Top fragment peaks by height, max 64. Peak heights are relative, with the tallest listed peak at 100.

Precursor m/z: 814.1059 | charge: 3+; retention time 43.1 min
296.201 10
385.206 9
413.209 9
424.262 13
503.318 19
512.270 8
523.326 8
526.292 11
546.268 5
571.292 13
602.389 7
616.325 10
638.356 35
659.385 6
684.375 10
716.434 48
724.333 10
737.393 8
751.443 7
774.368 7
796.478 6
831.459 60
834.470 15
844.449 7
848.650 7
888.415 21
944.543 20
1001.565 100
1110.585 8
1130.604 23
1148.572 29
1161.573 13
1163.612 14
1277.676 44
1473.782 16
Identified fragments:
m/z 503.32: y5
m/z 602.39: y6
m/z 716.43: y8
m/z 831.46: y9
m/z 944.54: y10
m/z 1001.57: y11
m/z 1130.60: y12
m/z 1277.68: y13
m/z 1473.78: y15
m/z 737.39: y15 2+
m/z 844.45: y17 2+
m/z 526.29: b5
m/z 834.47: b8-H2O
m/z 523.33: PVVQV internal
m/z 638.36: PVVQVD internal
Candidates:
1. SEIPVVQVDPVFEGLDGGVGSLVK, 0.90
PTMs: none
Chemical formula: C110H178N26O36
Precursor error: +2.5 ppm
Matched intensity: 66%
Bond coverage: 11 of 23
Order not shown by the fragments: S1-V5, V6-Q7, V8-D9, P10-V11, G20-K24

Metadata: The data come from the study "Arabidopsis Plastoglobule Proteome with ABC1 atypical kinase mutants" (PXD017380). Derived from Arabidopsis thaliana. Conditions of this sample: strain: Col-0; time: 2.5 weeks growth; medium: soil, 16 hour photoperiod. Peptides were generated by digestion with trypsin. Spectrometer: Q Exactive.